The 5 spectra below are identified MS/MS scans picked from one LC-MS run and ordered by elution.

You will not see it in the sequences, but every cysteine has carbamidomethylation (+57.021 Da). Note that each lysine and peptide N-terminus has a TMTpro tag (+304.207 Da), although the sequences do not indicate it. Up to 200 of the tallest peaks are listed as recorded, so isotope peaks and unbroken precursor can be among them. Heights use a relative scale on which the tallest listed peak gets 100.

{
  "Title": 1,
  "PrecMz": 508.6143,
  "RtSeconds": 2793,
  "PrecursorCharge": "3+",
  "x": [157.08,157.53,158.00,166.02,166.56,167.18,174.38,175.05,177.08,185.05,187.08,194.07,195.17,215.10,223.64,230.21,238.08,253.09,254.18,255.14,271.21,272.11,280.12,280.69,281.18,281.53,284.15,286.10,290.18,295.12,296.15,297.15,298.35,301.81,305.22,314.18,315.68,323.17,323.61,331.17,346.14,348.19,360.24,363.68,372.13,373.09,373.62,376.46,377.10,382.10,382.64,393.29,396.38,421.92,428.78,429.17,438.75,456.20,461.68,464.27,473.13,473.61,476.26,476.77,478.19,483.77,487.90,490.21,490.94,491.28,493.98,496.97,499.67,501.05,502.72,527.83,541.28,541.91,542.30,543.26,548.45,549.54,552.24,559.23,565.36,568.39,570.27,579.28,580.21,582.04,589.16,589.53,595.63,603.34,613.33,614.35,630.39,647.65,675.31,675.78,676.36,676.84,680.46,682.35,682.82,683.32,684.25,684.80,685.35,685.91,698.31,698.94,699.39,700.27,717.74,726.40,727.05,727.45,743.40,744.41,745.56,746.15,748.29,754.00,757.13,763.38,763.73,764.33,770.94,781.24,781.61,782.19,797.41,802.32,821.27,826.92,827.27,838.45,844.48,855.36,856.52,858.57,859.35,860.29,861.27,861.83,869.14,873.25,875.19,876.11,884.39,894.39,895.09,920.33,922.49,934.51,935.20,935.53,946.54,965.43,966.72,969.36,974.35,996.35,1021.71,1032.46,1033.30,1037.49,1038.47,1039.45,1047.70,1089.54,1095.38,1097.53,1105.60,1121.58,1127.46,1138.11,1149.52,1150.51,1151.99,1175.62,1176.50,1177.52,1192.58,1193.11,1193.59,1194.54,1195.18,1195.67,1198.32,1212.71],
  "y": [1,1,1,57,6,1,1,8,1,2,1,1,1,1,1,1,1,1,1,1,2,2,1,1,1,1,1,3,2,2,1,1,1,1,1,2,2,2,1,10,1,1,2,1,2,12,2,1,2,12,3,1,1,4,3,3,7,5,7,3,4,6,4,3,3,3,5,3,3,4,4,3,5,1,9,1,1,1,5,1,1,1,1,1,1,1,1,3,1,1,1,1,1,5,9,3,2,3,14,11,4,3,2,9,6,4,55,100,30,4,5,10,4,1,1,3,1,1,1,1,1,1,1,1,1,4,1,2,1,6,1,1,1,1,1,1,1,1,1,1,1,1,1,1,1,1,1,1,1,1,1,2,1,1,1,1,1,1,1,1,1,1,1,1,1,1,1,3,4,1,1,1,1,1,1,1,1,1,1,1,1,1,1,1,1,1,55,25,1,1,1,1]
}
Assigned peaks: y2(2+) 166.02 | y1 175.05 | y2-NH3 314.18 | y5(2+) 315.68 | y2 331.17 | y6(2+) 372.13 | b5-H2O(2+) 382.10 | y3-NH3 429.17 | y8(2+) 473.13 | p-H2O(3+) 502.72 | y4-NH3 542.30 | y4-NH3+i 543.26 | b3 579.28 | b3+i 580.21 | y5-NH3 613.33 | y5-NH3+i 614.35 | y5 630.39 | b10(2+) 675.31 | b4 680.46 | b5 781.24 | b6 894.39 | b9 1193.59 | b9+i 1194.54
Best hit: GGCTTLALDRR, 99%
Modified residues: only the fixed ones
Protein's organism: Streptomyces formicae

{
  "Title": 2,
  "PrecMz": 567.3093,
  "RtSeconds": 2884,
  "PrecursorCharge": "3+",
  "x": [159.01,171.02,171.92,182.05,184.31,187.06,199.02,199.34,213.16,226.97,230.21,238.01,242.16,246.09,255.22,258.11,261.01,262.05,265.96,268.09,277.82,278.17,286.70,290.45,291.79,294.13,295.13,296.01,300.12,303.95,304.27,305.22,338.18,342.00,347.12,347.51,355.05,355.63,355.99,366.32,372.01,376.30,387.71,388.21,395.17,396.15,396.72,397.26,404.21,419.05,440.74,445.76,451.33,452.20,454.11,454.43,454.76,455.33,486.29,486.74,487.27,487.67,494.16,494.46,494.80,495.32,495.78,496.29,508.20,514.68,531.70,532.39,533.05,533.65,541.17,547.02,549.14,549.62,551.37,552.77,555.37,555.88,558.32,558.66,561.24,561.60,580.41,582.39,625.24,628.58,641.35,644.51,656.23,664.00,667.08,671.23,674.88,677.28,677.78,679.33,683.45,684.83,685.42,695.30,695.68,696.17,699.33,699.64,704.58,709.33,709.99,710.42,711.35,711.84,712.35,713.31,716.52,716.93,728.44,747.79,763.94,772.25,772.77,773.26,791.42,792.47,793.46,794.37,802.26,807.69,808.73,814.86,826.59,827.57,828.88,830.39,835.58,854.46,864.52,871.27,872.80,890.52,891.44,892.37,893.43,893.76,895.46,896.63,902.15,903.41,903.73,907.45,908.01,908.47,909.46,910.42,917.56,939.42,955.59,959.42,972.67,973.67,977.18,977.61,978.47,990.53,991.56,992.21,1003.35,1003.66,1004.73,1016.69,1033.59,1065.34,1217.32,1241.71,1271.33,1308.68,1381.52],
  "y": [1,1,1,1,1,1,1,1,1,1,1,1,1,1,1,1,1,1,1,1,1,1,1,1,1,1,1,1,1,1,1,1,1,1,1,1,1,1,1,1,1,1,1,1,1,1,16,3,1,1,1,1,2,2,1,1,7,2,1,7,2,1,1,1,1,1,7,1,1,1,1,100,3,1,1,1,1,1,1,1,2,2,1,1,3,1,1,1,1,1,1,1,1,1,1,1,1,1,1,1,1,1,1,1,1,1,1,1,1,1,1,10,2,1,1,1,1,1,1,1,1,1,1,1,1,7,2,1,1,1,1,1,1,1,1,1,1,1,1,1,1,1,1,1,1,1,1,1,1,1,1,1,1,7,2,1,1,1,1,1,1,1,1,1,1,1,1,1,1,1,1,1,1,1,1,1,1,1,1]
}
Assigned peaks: y4(2+) 396.72 | b5(2+) 454.76 | y6-H2O(2+) 486.74 | y6(2+) 495.78 | p-H2O(3+) 561.24 | b3 710.42 | b3+i 711.35 | y4 792.47 | y4+i 793.46 | b5 908.47 | b5+i 909.46
Best hit: NYQPTPEDK, 90%
Modified residues: only the fixed ones
Protein's organism: Streptomyces formicae

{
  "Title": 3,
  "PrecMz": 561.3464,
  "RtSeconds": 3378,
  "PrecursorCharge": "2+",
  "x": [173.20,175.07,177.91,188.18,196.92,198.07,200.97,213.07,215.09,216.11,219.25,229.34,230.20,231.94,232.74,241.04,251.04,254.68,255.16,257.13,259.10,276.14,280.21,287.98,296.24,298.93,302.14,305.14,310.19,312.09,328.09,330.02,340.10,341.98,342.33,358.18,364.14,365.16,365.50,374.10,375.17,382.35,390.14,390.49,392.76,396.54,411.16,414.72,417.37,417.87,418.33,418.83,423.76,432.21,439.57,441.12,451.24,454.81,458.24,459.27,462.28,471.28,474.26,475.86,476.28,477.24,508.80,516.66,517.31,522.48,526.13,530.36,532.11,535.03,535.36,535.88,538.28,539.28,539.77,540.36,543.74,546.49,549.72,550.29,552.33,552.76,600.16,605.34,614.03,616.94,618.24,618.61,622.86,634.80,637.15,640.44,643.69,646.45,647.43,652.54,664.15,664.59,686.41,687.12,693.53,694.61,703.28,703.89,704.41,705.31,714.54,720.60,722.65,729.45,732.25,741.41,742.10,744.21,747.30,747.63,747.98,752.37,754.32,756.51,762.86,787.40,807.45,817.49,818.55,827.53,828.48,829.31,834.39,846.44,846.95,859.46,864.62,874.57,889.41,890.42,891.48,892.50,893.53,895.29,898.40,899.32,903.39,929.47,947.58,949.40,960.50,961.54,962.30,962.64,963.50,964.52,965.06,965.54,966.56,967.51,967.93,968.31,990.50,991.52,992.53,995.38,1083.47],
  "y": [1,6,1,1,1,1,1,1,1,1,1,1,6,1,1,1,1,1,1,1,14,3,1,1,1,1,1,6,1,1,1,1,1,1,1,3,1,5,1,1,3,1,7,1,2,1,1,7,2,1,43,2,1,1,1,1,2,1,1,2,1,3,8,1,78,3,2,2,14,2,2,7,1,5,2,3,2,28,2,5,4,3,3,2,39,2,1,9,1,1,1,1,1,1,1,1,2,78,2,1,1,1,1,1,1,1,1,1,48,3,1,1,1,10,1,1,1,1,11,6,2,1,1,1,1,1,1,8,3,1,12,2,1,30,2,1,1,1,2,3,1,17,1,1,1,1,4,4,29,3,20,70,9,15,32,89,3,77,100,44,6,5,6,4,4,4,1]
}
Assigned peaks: y1 175.07 | y2-NH3 259.10 | y2 276.14 | y3-NH3 358.18 | y3 375.17 | b1 418.33 | y4-NH3 459.27 | y4 476.28 | y4+i 477.24 | b2 517.31 | p-H2O(2+) 552.33 | y5 605.34 | b3 646.45 | b3+i 647.43 | y6 704.41 | y6+i 705.31 | b4-H2O 729.45 | b5-H2O 828.48 | b5-H2O+i 829.31 | b5 846.44 | b6-H2O 929.47 | b6 947.58
Best hit: IVETVTR, 99%
Modified residues: only the fixed ones
Protein's organism: Streptomyces formicae

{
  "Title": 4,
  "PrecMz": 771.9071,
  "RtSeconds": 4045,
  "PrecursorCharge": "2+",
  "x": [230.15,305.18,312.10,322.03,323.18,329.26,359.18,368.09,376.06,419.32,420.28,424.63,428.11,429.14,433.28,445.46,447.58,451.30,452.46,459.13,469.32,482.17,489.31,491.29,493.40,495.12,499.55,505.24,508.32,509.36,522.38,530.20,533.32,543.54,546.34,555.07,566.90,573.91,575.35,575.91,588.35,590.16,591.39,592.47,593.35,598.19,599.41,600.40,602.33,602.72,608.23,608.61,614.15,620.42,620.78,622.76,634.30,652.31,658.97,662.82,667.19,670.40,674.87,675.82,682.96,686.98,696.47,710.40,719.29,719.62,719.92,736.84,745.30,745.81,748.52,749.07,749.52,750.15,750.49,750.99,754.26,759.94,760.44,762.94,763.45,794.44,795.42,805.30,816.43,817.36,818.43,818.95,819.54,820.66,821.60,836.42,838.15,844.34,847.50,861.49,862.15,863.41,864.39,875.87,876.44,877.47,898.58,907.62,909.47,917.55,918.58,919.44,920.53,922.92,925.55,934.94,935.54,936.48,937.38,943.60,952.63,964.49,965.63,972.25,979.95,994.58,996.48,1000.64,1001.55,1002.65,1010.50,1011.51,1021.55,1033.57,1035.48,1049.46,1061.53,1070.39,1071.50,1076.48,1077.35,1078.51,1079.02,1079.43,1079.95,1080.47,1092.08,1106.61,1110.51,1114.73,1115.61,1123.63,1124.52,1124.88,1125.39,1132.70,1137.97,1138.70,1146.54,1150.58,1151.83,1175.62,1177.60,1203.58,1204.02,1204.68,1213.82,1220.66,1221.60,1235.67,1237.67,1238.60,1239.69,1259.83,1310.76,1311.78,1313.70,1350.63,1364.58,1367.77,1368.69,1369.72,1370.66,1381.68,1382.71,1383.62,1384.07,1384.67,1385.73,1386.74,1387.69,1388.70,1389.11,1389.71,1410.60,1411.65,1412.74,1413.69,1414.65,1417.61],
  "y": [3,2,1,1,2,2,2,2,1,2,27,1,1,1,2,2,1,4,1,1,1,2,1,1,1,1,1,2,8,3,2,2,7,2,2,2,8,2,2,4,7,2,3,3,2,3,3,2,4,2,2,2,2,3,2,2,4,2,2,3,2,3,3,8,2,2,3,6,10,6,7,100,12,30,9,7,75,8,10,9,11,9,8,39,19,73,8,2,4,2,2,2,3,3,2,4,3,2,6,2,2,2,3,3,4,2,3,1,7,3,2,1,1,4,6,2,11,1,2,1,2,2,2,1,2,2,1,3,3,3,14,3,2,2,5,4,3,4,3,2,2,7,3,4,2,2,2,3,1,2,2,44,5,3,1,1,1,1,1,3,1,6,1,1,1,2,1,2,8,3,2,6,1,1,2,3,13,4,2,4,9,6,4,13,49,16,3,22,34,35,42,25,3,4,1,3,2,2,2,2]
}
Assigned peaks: b1 420.28 | b2 533.32 | b4 749.52 | p-H2O(2+) 762.94 | y7 794.44 | y7+i 795.42 | b5 836.42 | y8 909.47 | b6-H2O 917.55 | b6-H2O+i 918.58 | b6 935.54 | b6+i 936.48 | y9 1010.50 | y9+i 1011.51 | y10-NH3 1106.61 | y10 1123.63 | y10+i 1124.52 | b8 1150.58 | b9 1221.60 | b10 1368.69 | b10+i 1369.72
Best hit: DLTDSVNTAFR, 99%
Modified residues: only the fixed ones

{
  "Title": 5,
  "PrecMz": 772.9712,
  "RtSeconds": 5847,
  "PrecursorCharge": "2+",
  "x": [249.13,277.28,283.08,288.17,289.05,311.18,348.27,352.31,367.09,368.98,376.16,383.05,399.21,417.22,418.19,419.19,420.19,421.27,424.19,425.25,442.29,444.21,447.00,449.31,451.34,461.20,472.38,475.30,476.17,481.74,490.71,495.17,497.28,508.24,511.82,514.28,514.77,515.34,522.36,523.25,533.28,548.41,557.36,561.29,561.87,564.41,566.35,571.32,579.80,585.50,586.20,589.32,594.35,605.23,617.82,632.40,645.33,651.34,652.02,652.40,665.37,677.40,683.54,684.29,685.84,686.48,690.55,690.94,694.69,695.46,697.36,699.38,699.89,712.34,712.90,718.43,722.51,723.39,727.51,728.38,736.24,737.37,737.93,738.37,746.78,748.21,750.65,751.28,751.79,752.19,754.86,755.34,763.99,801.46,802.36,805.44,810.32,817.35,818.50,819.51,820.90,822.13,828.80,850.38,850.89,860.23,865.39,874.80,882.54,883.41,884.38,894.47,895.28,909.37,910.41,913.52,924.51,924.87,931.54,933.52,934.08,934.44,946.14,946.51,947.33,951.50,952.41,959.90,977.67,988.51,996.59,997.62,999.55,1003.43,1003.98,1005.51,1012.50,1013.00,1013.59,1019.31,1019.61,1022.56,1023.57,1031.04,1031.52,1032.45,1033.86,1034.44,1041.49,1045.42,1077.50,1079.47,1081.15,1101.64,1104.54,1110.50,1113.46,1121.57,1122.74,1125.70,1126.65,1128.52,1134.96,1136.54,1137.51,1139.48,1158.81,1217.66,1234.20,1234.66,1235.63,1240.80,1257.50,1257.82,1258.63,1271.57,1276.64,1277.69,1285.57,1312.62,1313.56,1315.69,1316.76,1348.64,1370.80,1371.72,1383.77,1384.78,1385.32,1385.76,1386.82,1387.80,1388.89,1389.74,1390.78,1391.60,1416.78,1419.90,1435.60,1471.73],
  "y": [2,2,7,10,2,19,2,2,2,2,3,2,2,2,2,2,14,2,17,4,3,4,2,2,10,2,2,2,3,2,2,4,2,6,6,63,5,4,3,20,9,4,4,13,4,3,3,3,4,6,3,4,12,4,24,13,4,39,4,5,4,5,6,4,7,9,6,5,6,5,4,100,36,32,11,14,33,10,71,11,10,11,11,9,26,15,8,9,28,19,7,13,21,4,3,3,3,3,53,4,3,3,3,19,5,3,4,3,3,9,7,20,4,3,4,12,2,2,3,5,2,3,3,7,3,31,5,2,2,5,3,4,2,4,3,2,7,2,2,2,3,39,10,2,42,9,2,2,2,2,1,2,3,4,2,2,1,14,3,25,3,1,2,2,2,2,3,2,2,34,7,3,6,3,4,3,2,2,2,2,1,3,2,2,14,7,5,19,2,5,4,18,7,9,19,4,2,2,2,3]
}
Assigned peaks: b1 420.19 | b1+i 421.27 | y4 444.21 | b2 533.28 | y5 557.36 | b3 632.40 | y7 727.51 | y7+i 728.38 | p-H2O(2+) 763.99 | b5 818.50 | b5+i 819.51 | y9 or b6-H2O 913.52 | b6 931.54 | b7 988.51 | b8 1101.64 | y11 1125.70 | y11+i 1126.65 | b9 1158.81 | b11 1370.80 | b11+i 1371.72
Best hit: DLVADLGIGLVR, 90%
Modified residues: only the fixed ones
Protein's organism: Streptomyces formicae

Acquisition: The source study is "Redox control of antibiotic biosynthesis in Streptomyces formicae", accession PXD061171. Organism(s): Streptomyces formicae. Recorded for this sample: material: whole-cell biomass; medium: SFM agar; time: 5 days growth. The proteins had been digested by trypsin. Acquisition: CID on Orbitrap Eclipse. Low-resolution MS/MS; allow 0.5 m/z on fragment masses.